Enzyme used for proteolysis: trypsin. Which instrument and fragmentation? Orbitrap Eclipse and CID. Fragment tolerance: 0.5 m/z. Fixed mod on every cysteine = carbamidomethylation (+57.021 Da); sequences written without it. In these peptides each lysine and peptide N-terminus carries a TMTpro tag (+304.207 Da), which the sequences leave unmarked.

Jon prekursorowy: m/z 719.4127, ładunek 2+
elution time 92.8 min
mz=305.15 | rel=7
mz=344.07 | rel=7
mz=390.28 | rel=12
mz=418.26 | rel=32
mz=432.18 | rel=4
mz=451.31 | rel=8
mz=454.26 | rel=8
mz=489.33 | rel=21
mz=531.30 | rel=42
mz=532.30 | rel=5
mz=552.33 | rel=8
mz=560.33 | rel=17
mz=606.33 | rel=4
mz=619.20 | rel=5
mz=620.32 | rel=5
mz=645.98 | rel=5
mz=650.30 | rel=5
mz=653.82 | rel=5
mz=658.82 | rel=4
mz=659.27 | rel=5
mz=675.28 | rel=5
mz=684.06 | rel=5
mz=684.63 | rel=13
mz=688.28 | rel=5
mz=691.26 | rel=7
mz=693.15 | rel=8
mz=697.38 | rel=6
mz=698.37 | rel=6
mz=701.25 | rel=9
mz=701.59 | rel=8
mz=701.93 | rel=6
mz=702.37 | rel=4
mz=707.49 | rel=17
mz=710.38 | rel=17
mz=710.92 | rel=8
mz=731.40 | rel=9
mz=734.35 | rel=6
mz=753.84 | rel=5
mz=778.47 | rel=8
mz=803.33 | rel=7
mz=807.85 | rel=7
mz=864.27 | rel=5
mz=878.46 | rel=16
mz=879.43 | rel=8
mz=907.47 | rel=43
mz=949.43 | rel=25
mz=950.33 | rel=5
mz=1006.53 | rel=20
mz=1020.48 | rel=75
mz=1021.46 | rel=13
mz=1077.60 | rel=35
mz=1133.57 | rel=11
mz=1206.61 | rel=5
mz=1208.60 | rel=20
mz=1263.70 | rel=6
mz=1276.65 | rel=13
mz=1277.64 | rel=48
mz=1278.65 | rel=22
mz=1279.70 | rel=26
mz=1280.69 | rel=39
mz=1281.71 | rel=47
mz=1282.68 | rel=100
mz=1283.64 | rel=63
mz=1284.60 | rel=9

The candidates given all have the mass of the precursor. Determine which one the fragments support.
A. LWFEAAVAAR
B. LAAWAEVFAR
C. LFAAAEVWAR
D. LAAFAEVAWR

Best fit: D
Per candidate, the matched b and y ions number 4 for A, 7 for B, 10 for C and 15 for D.

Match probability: 99%
Annotation: y(2)-NH3+ 344.07; a(1)+ 390.28; b(1)+ 418.26; y(3)+ 432.18; b(2)+ 489.33; y(4)+ 531.30; b(3)+ 560.33; b(4)+ 707.49; precursor-H2O++ 710.38; y(6)+ 731.40; b(5)+ 778.47; y(7)+ 878.46; y(7)+ isotope 879.43; b(6)+ 907.47; y(8)+ 949.43; y(8)+ isotope 950.33; b(7)+ 1006.53; y(9)+ 1020.48; y(9)+ isotope 1021.46; b(8)+ 1077.60; b(9)+ 1263.70